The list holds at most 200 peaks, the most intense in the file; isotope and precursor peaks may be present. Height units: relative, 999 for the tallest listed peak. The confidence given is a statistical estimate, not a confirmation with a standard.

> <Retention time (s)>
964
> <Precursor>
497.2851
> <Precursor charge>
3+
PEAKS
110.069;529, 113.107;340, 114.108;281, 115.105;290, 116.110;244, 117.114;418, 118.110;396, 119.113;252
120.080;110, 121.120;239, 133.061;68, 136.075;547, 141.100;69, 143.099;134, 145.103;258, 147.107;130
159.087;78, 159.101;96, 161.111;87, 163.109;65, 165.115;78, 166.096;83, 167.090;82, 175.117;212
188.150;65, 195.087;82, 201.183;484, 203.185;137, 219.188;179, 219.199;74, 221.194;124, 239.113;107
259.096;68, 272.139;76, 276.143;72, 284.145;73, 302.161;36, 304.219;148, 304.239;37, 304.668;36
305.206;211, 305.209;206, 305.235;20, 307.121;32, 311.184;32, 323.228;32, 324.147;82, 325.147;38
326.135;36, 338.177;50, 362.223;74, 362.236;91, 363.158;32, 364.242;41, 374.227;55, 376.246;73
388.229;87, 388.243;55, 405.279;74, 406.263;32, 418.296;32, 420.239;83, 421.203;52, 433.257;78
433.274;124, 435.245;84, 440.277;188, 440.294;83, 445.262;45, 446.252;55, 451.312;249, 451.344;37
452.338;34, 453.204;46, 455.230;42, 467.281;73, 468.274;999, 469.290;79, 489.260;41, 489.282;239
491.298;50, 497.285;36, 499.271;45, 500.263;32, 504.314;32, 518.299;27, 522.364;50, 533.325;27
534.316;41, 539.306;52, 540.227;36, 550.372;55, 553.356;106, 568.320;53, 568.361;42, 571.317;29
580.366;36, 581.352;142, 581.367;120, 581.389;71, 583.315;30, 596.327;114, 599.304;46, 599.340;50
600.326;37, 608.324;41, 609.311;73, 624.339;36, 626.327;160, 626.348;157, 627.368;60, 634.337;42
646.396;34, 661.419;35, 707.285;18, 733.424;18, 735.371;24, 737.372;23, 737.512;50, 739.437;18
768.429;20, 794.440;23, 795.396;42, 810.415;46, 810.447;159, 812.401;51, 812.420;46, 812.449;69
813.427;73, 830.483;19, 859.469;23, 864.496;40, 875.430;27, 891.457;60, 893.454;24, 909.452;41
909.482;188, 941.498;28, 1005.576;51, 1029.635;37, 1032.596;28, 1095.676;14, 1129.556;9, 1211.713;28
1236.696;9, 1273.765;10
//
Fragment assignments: 175.117 is y1 +R; 388.229 is y3 +VN; 489.282 is y4 +T; 626.327 is y5 +H; 812.420 is y6 +W; 909.482 is y7 +P; 455.230 is y7++; 468.274 is b1 +[+304.2054]-Y; 581.367 is b2 +I; 864.496 is b4 +PW; 272.139 is y2-NH3; 608.324 is y5-H2O; 609.311 is y5-NH3; 304.668 is y5-H2O++; 795.396 is y6-NH3; 891.457 is y7-H2O; 440.277 is a1; 553.356 is a2; 110.069 is imm H; 136.075 is imm Y; 113.107 is reporter ion; 114.108 is reporter ion; 115.105 is reporter ion; 116.110 is reporter ion; 117.114 is reporter ion; 118.110 is reporter ion; 119.113 is reporter ion; 121.120 is reporter ion
Sequences that fit:
- [+304.2054]-YIPWHTVNR (near certain, 99%)
Molecular formula: C63[13C]7H104N19[15N]O16; Calculated mass: 1488.8144 Da; Error: +12.8 ppm; Bonds covered: 7 of 8; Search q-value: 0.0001; Residues whose order the peaks leave open: V7-N8

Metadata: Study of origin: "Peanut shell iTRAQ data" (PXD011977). The sample was taken from Arachis hypogaea. Digestion of the proteins employed trypsin. The measurements were made on TripleTOF 5600.